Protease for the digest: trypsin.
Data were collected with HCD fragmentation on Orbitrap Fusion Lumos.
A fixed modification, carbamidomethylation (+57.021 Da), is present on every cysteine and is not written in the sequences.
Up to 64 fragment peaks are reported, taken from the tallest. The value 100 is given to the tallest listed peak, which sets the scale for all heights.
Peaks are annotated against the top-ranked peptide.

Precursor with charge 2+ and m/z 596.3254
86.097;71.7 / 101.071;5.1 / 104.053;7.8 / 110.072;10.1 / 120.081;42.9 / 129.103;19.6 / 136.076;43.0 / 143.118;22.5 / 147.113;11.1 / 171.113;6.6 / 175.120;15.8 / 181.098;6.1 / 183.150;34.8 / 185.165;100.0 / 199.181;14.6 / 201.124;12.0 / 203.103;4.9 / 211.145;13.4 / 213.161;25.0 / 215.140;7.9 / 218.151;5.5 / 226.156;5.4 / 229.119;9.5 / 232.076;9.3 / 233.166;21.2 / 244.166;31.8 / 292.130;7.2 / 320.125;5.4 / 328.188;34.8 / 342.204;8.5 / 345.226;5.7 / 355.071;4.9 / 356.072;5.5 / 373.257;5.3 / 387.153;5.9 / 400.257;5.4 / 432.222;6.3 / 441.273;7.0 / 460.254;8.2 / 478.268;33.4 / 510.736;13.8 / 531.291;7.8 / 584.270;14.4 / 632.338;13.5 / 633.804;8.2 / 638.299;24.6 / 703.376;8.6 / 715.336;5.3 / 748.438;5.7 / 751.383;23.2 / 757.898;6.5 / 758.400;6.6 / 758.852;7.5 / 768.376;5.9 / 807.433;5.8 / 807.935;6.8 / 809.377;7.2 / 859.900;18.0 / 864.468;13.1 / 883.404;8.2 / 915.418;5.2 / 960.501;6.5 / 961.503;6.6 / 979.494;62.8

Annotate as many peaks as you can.
147.113: y1 +K | 218.151: y2 +A | 478.268: y4 +PY | 638.299: y5 +C | 751.383: y6 +L | 864.468: y7 +L | 979.494: y8 +D | 213.161: b2 +VI | 328.188: b3 +D | 441.273: b4 +L | 129.103: y1-H2O | 201.124: y2-NH3 | 185.165: a2 | 229.119: ID internal | 342.204: IDL internal | 86.097: imm. L/I | 136.076: imm. Y

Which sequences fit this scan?
VIDLLCPYAK (prob. 99%)
Likely interfering peptide: ACIAEMYDQATADAVR, 3+, precursor 595.60. Ions: 175.120: y1 | 232.076: b2 | 345.226: y3 | 460.254: y4 | 531.291: y5 | 632.338: y6 | 703.376: y7